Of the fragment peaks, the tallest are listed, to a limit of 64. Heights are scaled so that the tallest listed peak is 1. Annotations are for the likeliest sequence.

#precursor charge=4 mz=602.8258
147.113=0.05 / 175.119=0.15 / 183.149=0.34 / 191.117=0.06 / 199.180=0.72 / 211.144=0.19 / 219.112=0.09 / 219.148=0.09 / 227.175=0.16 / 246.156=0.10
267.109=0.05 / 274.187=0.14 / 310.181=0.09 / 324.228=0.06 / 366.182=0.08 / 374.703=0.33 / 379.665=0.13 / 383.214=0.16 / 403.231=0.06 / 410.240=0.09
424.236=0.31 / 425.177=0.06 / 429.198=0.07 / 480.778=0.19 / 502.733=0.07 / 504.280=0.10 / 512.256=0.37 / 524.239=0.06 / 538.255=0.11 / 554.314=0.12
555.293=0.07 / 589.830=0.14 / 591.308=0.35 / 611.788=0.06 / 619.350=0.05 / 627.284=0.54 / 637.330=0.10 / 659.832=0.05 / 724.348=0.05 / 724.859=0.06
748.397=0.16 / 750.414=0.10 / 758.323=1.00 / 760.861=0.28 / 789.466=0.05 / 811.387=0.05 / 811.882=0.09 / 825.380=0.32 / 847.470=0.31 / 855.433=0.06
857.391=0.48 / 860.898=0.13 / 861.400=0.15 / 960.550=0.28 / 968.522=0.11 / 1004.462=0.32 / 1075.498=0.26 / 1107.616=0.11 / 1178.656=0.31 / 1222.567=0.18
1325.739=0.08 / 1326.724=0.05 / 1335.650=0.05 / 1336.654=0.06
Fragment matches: {"y1 +R": 175.119, "y2 +A": 246.156, "y3 +H": 383.214, "y4 +E": 512.256, "y5 +D": 627.284, "y6 +M": 758.323, "y6²⁺": 379.665, "y7 +V": 857.391, "y7²⁺": 429.198, "y8 +F": 1004.462, "y8²⁺": 502.733, "y9 +A": 1075.498, "y9²⁺": 538.255, "y10 +F": 1222.567, "y10²⁺": 611.788, "y11 +I": 1335.650, "b2 +LI": 227.175, "b3 +P": 324.228, "a2": 199.180, "int. IP-CO": 183.149, "int. FA-CO": 191.117, "int. IP": 211.144, "int. FA": 219.112, "int. HE": 267.109, "int. FAF": 366.182, "int. GTHE": 425.177, "y11 M+1": 1336.654}
Peptide: LIPLLGTHEVIFAFVMDEHAR
Est. probability: 0.99
Theoretical neutral mass: 2407.2722 Da | Error: +0.8 ppm | Explained intensity: 53% | Cleavages seen: 13 of 20 | Observed mass: 2407.274 Da | Termini: one end was not made by the enzyme

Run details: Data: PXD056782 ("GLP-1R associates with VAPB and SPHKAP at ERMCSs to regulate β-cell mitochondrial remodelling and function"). The biological source of the sample is Rattus norvegicus. Recorded for this sample: material: beta cell line (insulinoma cells); extract: anti-FLAG co-immunoprecipitate, on-bead tryptic digest. Proteolysis: trypsin. Precursors were fragmented using HCD; instrument: Q Exactive.